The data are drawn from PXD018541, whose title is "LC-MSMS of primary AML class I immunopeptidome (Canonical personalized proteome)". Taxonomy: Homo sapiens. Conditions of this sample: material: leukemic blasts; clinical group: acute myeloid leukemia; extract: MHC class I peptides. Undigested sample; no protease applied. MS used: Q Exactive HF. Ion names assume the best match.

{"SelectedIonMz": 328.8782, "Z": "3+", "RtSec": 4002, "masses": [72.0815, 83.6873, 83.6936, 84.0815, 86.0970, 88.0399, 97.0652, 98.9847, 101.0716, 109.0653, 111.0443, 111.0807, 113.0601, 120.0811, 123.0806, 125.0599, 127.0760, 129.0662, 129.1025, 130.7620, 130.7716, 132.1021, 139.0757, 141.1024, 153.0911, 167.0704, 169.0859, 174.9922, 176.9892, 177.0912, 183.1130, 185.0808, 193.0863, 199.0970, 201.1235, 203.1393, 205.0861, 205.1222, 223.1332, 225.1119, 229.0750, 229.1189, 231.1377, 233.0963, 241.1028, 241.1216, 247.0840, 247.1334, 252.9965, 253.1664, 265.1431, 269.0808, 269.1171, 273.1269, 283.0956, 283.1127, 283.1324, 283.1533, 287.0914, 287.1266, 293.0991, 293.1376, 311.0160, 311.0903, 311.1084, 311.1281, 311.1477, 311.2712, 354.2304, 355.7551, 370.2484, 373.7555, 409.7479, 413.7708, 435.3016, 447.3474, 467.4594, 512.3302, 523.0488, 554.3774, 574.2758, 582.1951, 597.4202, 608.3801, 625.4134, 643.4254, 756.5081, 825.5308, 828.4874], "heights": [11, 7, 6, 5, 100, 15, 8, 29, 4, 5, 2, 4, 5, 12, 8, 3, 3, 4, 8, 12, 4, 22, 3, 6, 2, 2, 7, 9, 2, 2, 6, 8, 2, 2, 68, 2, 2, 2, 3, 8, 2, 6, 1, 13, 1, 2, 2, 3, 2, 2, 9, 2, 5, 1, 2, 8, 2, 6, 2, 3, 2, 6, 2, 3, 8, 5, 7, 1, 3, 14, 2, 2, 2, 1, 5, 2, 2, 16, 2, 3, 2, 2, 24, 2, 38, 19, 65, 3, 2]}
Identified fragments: 132.10 y(1); 203.14 y(2); 643.43 y(6); 756.51 y(7); 435.30 y(8) 2+; 229.12 b(2); 370.25 y(7)-NH3 2+; 354.23 b(6)-H2O 2+; 88.04 a(1); 201.12 a(2); 101.07 GA-CO internal; 129.07 GA internal; 72.08 Imm-V; 84.08 Imm-K-NH3; 86.10 Imm-L/I
Sequences that fit: {"DLLRKVGAL": 0.30, "DIIRKQVL": 0.20, "DLLNLRKL": 0.20, "DIIRLNKL": 0.20}
The evidence is split between these peptides.
Observed mass: 983.613 Da